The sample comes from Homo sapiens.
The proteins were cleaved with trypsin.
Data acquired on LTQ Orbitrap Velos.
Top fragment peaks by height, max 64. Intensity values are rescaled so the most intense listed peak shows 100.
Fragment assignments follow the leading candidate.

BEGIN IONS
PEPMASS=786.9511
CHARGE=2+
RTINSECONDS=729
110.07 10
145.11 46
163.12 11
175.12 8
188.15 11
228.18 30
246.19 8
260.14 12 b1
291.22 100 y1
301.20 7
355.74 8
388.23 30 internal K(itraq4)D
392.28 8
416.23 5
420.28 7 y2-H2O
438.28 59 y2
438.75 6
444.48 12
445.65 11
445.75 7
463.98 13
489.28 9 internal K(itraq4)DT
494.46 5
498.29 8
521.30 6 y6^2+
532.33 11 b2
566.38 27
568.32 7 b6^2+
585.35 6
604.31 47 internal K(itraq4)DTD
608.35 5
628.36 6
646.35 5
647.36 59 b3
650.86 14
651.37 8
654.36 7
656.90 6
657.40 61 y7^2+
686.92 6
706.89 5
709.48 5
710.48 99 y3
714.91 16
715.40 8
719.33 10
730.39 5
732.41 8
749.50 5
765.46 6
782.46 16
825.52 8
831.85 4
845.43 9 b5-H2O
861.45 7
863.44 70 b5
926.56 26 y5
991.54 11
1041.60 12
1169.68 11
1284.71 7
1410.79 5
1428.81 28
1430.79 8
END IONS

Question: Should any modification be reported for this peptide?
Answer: Yes. The peptide carries the following: an iTRAQ 4-plex tag on the N-terminus, an iTRAQ 4-plex tag on K2, an iTRAQ 4-plex tag on K6 and an iTRAQ 4-plex tag on K8.

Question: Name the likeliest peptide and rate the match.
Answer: (itraq4)-DK(itraq4)DTDK(itraq4)FK(itraq4)
Estimated probability: 0.90